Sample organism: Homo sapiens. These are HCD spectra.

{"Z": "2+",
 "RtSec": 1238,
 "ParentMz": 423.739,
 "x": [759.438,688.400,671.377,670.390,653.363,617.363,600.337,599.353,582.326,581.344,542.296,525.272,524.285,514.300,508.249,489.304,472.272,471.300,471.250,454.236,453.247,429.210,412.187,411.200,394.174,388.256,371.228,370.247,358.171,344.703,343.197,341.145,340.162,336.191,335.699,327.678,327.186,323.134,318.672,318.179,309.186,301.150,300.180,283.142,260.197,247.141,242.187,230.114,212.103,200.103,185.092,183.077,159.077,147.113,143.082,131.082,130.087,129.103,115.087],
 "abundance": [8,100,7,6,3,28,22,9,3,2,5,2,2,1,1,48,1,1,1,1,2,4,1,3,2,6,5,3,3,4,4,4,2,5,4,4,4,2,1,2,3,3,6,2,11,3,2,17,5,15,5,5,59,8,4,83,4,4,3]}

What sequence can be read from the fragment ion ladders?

The neutral mass calculated from the precursor m/z 423.739 and charge 2+ is 845.463 Da.

y series | from C-terminus | start H2O + H+ (19.018):
y1 147.113: +128.095 = K
y2 260.197: +113.084 = L/I
y3 388.256: +128.059 = Q
y4 489.304: +101.048 = T
y5 617.363: +128.059 = Q
y6 688.400: +71.037 = A
y7 759.438: +71.038 = A
Mass difference, last y ion to MH+: 87.03 = S

b ions in order from the N-terminus, measured from a proton (1.007):
b2 159.077: +158.070 = tentatively A + S, or G + T, order unknown
b3 230.114: +71.037 = A
b4 358.171: +128.057 = Q

SAAQTQLK matches; calculated mass 845.461 Da. The masses do not tell L from I, so that choice is not read from the ladders.

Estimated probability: 0.99
Identified fragments: 688.400: y6 | 131.082: a2 | 159.077: b2 | 489.304: y4 | 617.363: y5 | 600.337: y5-NH3 | 230.114: b3 | 200.103: int AQ | 260.197: y2 | 599.353: y5-H2O | 759.438: y7 | 147.113: y1 | 671.377: y6-NH3 | 670.390: y6-H2O | 388.256: y3 | 300.180: y5-H2O^2+ | 371.228: y3-NH3 | 336.191: y6-NH3^2+ | 212.103: b3-H2O | 130.087: y1-NH3 | 344.703: y6^2+ | 335.699: y6-H2O^2+ | 341.145: b4-NH3 | 129.103: y1-H2O | 429.210: int AQTQ | 143.082: int AA | 343.197: int TQL | 358.171: b4 | 370.247: y3-H2O | 115.087: int AA-CO | 309.186: y5^2+ | 301.150: int AQT | 340.162: b4-H2O | 283.142: int AQT-H2O | 242.187: y2-H2O